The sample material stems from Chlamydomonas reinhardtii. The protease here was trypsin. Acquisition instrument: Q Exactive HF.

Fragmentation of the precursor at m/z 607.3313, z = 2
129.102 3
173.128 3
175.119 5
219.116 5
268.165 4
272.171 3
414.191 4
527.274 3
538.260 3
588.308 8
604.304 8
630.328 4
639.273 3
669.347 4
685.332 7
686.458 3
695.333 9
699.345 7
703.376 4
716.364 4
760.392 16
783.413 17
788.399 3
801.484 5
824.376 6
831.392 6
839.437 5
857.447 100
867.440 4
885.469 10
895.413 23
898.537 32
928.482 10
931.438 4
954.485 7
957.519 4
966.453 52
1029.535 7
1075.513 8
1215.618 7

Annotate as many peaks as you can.
175.119: y1 +R
604.304: y6
703.376: y7 +V
760.392: y8 +G
857.447: y9 +P
928.482: y10 +A
1029.535: y11 +T
839.437: y9-H2O
268.165: b3-H2O

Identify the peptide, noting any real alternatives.
LATAPGVASAAER (firm)

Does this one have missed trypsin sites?
No, none.

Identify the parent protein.
Peptidase S59 domain-containing protein (CHLRE_02g086887v5, A0A2K3E0Z7), residues 1921 to 1933.

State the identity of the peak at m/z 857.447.
m/z 857.447 is labelled y9, which refers to the last 9 residues (PGVASAAER), charge 1+.

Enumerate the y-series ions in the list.
y1, y6, y7, y8, y9, y10 and y11.